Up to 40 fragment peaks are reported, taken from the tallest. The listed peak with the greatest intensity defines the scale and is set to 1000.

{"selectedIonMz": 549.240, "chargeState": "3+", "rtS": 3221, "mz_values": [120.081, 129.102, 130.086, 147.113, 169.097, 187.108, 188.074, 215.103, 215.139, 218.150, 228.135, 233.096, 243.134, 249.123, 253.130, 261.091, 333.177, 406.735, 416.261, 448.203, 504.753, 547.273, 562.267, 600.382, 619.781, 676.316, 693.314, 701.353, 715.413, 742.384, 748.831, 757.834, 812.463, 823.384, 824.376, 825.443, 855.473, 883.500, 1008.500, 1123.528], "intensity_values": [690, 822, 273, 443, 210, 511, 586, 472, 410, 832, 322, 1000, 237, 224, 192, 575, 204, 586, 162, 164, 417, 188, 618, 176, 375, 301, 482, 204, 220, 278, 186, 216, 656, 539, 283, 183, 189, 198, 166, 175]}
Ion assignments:
mz,ion
147.113,y1
218.150,y2
333.177,y3
448.203,y4
547.273,y5
676.316,y6
823.384,y7
1008.500,y9
504.753,y9++
1123.528,y10
562.267,y10++
619.781,y11++
693.314,y12++
757.834,y13++
261.091,b2
129.102,y1-H2O
130.086,y1-NH3
748.831,y13-H2O++
233.096,a2
120.081,immonium F
Assignment: MEFDDGKFEVDDAK (confidence 0.99)
Formula: C71H104N16O27S
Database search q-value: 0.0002
Protein match: PepSY domain-containing protein (F7D13_11900, A0ABX6ELN7)
Position in protein: 49-62
Likely co-fragmented peptide: DVAPDALAVAR (2+, m/z 549.30): b2 215.103, y4 416.261, y6 600.382, y7 715.413, y8 812.463, y9 883.500

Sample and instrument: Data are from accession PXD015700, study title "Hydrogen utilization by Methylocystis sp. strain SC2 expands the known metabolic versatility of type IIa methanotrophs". Sample source (organism): Methylocystis hydrogenophila. Recorded for this sample: strain: SC2; material: cells. The enzyme used for digestion was trypsin. The spectra were recorded on Q Exactive.